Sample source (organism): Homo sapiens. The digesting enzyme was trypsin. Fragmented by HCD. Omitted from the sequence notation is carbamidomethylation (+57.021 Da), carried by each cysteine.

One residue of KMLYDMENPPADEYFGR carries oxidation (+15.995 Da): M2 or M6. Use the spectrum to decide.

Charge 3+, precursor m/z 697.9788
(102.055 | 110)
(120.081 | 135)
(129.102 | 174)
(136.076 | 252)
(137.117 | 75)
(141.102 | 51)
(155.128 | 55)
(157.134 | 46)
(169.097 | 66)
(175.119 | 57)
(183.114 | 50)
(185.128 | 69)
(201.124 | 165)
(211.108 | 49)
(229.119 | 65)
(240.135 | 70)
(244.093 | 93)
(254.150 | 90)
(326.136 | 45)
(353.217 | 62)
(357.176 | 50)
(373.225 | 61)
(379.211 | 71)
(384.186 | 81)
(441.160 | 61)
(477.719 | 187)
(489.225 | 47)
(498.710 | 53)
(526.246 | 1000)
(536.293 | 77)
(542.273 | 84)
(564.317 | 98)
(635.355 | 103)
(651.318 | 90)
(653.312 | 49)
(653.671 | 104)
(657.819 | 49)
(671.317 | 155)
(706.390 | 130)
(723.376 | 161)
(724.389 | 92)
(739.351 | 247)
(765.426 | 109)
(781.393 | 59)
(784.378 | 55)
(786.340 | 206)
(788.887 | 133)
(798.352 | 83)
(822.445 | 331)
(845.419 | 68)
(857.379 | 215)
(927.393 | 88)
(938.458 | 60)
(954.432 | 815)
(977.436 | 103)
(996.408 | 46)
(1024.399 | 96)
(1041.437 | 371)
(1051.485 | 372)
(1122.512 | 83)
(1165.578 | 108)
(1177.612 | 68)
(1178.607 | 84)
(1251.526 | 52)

The peptide is KMLYDM[+15.9949]ENPPADEYFGR, with the modification on M6. Compatible with b3+ at 373.225, b4+ at 536.293 and b5+ at 651.318: M6. Not compatible: M2.

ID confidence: 99%
Peak annotations:
| m/z | ion |
|---|---|
| 102.055 | Imm-E |
| 120.081 | Imm-F |
| 136.076 | Imm-Y |
| 141.102 | internal-PA-CO |
| 169.097 | internal-PA |
| 175.119 | y1+ |
| 244.093 | internal-EN |
| 373.225 | b3+ |
| 379.211 | y3+ |
| 477.719 | y8++ |
| 526.246 | y9++ |
| 536.293 | b4+ |
| 542.273 | y4+ |
| 651.318 | b5+ |
| 671.317 | y5+ |
| 786.340 | y6+ |
| 798.352 | b6+ |
| 857.379 | y7+ |
| 927.393 | b7+ |
| 954.432 | y8+ |
| 977.436 | b8-CH4SO+ |
| 1041.437 | b8+ |
| 1051.485 | y9+ |